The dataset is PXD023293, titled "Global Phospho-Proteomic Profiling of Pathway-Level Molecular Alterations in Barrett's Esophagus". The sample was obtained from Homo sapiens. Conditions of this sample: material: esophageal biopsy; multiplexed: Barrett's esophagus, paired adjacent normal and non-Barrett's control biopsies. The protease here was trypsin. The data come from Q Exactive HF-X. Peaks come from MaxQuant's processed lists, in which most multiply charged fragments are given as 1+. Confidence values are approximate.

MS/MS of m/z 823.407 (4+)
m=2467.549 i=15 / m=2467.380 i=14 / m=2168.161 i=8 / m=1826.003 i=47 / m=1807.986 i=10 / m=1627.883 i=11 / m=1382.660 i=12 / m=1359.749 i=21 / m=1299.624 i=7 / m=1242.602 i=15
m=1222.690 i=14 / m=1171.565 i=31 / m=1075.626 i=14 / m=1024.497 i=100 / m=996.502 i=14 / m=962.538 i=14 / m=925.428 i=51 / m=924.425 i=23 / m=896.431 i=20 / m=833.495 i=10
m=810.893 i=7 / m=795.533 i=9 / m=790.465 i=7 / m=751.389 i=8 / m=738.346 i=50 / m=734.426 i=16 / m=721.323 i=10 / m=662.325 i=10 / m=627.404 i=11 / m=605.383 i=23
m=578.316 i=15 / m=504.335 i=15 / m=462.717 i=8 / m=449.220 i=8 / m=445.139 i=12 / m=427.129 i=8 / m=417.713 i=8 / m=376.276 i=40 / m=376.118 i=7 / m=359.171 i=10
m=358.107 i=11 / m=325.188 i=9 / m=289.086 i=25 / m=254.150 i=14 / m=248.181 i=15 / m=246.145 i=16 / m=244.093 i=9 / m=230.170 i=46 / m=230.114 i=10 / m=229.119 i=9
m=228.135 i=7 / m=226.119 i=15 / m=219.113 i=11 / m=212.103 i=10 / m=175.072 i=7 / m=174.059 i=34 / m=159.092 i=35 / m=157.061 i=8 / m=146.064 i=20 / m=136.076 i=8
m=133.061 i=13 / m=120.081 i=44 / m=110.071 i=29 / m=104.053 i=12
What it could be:
#1 [Acetyl]-MDSSSSSSAAGLGAVDPQLQHFIEVETQK[TMT6plex] (prob. 99%)
Theoretical neutral mass: 3289.5975 Da | Matched intensity: 44% | Backbone bonds with an ion: 14 of 28 | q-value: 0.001 | Species: Homo sapiens | Neutral mass: 3289.599 Da | Order taken from the database: S4-L12, G13-D16, P17-Q20
What each peak is: {"y1": 376.276, "y2": 504.335, "y3": 605.383, "y4": 734.426, "y5": 833.495, "y6": 962.538, "y7": 1075.626, "y8": 1222.690, "y9": 1359.749, "y13": 1826.003, "y17": 2168.161, "y27⁴⁺": 751.389, "b1": 174.059, "b2": 289.086, "b3": 376.118, "y13-H2O": 1807.986, "b3-H2O": 358.107, "b4-H2O": 445.139, "a1": 146.064, "SAA-H2O internal": 212.103, "GLG internal": 228.135, "SAA internal": 230.114, "Imm-M": 104.053, "Imm-H": 110.071, "Imm-F": 120.081, "tag ion": 230.170}